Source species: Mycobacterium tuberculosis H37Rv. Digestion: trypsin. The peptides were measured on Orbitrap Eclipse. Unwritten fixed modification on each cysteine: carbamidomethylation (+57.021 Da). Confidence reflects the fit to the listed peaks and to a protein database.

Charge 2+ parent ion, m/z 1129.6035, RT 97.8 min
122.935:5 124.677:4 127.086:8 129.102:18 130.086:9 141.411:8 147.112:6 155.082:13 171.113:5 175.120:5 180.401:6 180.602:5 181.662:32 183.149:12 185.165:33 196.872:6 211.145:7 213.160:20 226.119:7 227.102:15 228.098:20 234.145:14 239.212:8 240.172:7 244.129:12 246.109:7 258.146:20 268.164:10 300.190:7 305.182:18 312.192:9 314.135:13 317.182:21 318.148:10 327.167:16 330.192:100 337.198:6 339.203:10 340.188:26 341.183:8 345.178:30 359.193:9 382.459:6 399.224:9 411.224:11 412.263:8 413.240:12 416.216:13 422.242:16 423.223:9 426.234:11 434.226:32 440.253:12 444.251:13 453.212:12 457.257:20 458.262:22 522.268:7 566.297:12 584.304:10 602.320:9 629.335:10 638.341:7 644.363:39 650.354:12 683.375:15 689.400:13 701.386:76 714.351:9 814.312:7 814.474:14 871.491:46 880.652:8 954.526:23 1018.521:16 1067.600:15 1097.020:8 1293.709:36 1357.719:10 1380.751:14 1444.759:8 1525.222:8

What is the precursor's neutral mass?
The value is 2257.192 Da, the product of (m/z − 1.00728) and 2.

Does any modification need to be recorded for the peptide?
Yes, the peptide has oxidation on M14.

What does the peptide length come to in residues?
23 amino acid residues.

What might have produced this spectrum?
IVSTGVSGLSPEIM[Oxidation]GLGPIEASK
Certainty: high

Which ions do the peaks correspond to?
147.112 is y1, 234.145 is y2, 305.182 is y3, 434.226 is y4, 871.491 is y9, 1018.521 is y10, 1357.719 is y13, 213.160 is b2, 300.190 is b3, 458.262 is b5, 644.363 is b7, 701.386 is b8, 814.474 is b9, 1444.759 is b15, 129.102 is y1-H2O, 130.086 is y1-NH3, 416.216 is y4-H2O, 954.526 is y10-CH4SO, 1293.709 is y13-CH4SO, 714.351 is y14-NH3 2+, 440.253 is b5-H2O, 683.375 is b8-H2O, 185.165 is a2, 226.119 is GVS-H2O internal, 228.098 is STG-H2O internal, 244.129 is GVS internal, 246.109 is STG internal, 258.146 is TGV internal, 268.164 is LGP internal, 314.135 is SPE internal, 318.148 is IM[Oxidation]G internal, 340.188 is PEI internal, 345.178 is VSTG internal, 411.224 is PIEA internal

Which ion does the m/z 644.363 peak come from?
The ion b7 accounts for m/z 644.363: the first 7 residues (IVSTGVS), charge 1+.